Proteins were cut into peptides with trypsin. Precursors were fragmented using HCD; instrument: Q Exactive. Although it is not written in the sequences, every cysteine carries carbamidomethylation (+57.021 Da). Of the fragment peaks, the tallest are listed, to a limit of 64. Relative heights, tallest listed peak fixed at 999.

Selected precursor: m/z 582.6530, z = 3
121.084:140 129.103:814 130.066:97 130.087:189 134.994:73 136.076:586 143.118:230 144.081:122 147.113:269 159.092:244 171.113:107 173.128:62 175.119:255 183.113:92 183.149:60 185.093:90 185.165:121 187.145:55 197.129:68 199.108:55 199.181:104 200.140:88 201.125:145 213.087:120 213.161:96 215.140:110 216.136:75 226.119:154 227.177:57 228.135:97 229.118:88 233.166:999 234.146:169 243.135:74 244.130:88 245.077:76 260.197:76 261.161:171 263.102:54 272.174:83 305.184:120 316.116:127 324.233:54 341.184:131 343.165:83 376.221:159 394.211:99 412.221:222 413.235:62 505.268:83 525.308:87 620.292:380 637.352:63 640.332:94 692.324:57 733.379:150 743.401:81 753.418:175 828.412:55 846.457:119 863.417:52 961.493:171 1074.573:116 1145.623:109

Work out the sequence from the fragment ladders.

With a charge of 3+, the precursor at m/z 582.6530 amounts to 1744.937 Da as a neutral molecule.

In the y series, reading runs from the C-terminus and begins at water plus a proton (19.018):
y1 147.113: +128.095 = K
y2 234.146: +87.033 = S
y3 305.184: +71.038 = A
y4 376.221: +71.037 = A
y5 505.268: +129.047 = E
y6 620.292: +115.024 = D
y7 733.379: +113.087 = L/I
y8 846.457: +113.078 = L/I
y9 961.493: +115.036 = D
y10 1074.573: +113.080 = L/I
y11 1145.623: +71.050 = A
Remainder from the last y ion to MH+: 600.32 = unidentified residues

Combined: [600.32 Da]ALDLLDEAASK. These steps give only the mass of each gap. Any L could be I.

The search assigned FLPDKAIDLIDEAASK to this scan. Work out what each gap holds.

- FLPDK: calculated 600.327, observed 600.32
Calculated mass 1744.925 Da; observed 1744.937 Da.

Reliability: high
Fragment matches:
| m/z | ion |
|---|---|
| 129.103 | y1-H2O |
| 130.087 | y1-NH3 |
| 147.113 | y1 |
| 216.136 | y2-H2O |
| 233.166 | a2 |
| 234.146 | y2 |
| 244.130 | y5-H2O²⁺ |
| 261.161 | b2 |
| 305.184 | y3 |
| 316.116 | internal-DEA |
| 341.184 | internal-PDK |
| 376.221 | y4 |
| 412.221 | internal-PDKA |
| 505.268 | y5 |
| 525.308 | internal-PDKAI |
| 620.292 | y6 |
| 637.352 | y12²⁺ |
| 640.332 | internal-PDKAID |
| 733.379 | y7 |
| 743.401 | y14²⁺ |
| 846.457 | y8 |
| 961.493 | y9 |
| 1074.573 | y10 |
| 1145.623 | y11 |